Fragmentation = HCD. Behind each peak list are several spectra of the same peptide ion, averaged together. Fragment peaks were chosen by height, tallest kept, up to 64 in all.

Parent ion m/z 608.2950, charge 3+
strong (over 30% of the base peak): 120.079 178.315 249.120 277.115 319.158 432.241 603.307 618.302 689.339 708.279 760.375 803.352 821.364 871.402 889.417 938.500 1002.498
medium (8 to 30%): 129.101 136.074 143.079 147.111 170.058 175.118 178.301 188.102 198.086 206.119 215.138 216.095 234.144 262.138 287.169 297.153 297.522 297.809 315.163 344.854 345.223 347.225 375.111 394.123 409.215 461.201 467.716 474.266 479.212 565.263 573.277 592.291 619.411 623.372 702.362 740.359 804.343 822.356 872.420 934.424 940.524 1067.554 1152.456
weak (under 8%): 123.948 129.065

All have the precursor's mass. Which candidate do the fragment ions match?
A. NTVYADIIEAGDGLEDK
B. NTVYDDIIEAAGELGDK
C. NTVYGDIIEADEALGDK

Option B.

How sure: near certain
Labelled peaks:
* 147.111 = y1
* 262.138 = y2
* 319.158 = y3
* 432.241 = y4
* 618.302 = y6
* 689.339 = y7
* 760.375 = y8
* 889.417 = y9
* 1002.498 = y10
* 216.095 = b2
* 315.163 = b3
* 708.279 = b6
* 821.364 = b7
* 129.101 = y1-H2O
* 871.402 = y9-H2O
* 198.086 = b2-H2O
* 297.153 = b3-H2O
* 461.201 = b4-NH3
* 803.352 = b7-H2O
* 188.102 = a2
* 287.169 = a3
* 129.065 = AG internal
* 143.079 = AA internal
* 394.123 = YDD internal
* 479.212 = TVYD internal
* 136.074 = Imm-Y
* 804.343 = b7-H2O iso1
* 822.356 = b7 iso1
* 872.420 = y9-H2O iso1